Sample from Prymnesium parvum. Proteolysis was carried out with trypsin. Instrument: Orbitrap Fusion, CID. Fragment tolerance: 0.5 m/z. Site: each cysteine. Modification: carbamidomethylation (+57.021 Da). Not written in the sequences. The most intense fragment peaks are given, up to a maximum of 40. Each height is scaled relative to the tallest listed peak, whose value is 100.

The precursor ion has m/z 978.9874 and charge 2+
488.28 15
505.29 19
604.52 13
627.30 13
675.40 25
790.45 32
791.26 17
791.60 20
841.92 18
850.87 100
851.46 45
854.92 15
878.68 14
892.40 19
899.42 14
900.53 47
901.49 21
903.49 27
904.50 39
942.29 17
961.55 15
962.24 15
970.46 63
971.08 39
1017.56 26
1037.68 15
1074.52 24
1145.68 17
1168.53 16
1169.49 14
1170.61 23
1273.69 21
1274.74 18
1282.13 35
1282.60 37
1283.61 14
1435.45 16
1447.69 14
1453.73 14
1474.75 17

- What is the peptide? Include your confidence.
  VGTPEEAQEILDAVQETK
Match confidence: high

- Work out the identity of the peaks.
  505.29 y4, 604.52 y5, 675.40 y6, 790.45 y7, 903.49 y8, 1145.68 y10, 1273.69 y11, 850.87 y15^2, 1282.60 b12, 488.28 y4-NH3, 970.46 prec-H2O^2, 791.26 y7+i, 1274.74 y11+i, 1283.61 b12+i

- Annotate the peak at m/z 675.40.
  m/z 675.40 is identified as y6, representing the last 6 residues (AVQETK), charge 1+.